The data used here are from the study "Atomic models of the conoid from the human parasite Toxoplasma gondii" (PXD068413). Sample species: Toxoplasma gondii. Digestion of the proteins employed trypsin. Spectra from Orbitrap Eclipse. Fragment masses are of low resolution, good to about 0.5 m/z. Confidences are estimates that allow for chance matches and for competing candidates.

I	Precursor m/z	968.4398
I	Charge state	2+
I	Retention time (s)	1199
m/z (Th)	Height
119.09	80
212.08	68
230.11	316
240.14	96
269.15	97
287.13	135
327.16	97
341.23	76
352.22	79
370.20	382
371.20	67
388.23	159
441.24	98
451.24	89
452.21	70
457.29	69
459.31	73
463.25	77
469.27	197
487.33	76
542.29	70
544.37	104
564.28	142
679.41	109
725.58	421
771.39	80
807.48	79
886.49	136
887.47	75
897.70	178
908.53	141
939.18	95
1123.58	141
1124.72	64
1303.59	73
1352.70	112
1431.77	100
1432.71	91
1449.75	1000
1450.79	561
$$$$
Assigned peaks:
212.08  b2-18
230.11  b2
269.15  b3-18
287.13  b3
370.20  b4-18
388.23  b4
459.31  a5
463.25  y4
469.27  b5-18
487.33  b5
564.28  y5
679.41  y6
725.58  y14^2
807.48  y7
908.53  y8
1123.58  y10
1124.72  y10 13C
1352.70  y13
1431.77  y14-18
1432.71  y14-18 13C
1449.75  y14
1450.79  y14 13C
First choice: TQGTVPGGDSQTQDTC(cam)GVK
Certainty: high, 99%
Formula: C76H126N24O33S; Precursor error: +0.5 ppm; Cleavages seen: 11 of 18; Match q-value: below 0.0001; Protein match: Transmembrane protein (TGME49_239610, A0A125YFL5); Location: 142-160; Species: Toxoplasma gondii; Neutral mass: 1934.865 Da